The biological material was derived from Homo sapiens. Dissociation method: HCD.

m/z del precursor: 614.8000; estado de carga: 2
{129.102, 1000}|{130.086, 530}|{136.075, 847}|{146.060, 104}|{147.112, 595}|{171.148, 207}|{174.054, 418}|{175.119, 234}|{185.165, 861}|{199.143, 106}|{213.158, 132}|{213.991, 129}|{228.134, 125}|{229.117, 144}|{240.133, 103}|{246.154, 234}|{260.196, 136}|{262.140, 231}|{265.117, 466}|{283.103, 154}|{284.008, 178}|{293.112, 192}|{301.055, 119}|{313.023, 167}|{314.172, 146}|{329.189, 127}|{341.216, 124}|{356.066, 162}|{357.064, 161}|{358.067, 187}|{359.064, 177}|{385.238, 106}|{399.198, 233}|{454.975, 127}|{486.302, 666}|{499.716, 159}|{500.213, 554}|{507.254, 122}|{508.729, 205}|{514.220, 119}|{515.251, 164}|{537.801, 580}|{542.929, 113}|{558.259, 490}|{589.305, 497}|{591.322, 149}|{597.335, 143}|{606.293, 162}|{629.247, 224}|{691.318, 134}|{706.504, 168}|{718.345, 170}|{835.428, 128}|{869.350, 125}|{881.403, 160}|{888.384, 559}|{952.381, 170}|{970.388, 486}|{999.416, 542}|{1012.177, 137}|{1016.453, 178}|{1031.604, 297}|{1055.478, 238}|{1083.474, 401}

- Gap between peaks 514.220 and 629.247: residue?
  Gap: 115.027 | Match: aspartate (D) | Residue mass: 115.027

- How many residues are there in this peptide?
  A total of 10 residues.

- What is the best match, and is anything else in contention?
  IVQMKDDHDK
Certainty: 99%

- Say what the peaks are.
  147.11: y1
262.14: y2
399.20: y3
514.22: y4
629.25: y5
888.38: y7
1016.45: y8
508.73: y8 2+
558.26: y9 2+
213.16: b2
341.22: b3
129.10: y1-H2O
130.09: y1-NH3
999.42: y8-NH3
499.72: y8-H2O 2+
500.21: y8-NH3 2+
185.17: a2
606.29: prec-NH3 2+